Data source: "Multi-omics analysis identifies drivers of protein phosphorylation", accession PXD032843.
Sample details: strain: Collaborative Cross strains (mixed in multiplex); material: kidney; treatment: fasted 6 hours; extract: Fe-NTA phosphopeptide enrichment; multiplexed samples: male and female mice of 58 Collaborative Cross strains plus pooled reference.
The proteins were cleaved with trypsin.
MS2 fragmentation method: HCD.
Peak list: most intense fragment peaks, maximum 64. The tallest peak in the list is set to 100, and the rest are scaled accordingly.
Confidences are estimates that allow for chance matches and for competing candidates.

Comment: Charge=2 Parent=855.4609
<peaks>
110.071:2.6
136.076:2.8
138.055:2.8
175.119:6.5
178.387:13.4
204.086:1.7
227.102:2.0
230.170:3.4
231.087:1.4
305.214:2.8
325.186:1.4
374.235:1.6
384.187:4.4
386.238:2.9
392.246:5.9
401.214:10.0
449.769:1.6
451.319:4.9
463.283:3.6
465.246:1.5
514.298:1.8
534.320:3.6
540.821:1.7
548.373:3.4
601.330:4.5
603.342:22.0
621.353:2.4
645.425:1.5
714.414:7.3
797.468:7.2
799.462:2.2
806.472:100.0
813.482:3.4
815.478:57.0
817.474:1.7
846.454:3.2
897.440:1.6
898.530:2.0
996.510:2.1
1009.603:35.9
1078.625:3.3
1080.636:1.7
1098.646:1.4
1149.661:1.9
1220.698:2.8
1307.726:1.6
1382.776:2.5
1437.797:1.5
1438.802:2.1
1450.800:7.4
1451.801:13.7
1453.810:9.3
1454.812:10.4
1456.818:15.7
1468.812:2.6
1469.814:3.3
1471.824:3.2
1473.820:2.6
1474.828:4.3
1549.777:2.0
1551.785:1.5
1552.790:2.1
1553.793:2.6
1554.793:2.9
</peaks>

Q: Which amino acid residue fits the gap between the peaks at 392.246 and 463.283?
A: A gap of 71.037 fits alanine (A), residue mass 71.037.

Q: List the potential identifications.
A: (tmtpro)-SAAS(ph)PVVISIPER
Probability: 99%

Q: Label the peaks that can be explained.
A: 175.119 [y1]; 401.214 [y3]; 514.298 [y4]; 601.330 [y5]; 714.414 [y6]; 813.482 [y7]; 1009.603 [y9]; 392.246 [b1]; 463.283 [b2]; 534.320 [b3]; 897.440 [b6]; 996.510 [b7]; 384.187 [y3-NH3]; 1078.625 [y10-H3PO4]; 1149.661 [y11-H3PO4]; 1220.698 [y12-H3PO4]; 603.342 [b4-H3PO4]; 799.462 [b6-H3PO4]; 898.530 [b7-H3PO4]; 1098.646 [b9-H3PO4]; 806.472 [parent-H3PO4²⁺]; 846.454 [parent-H2O²⁺]; 227.102 [internal-PE]; 305.214 [intact tag]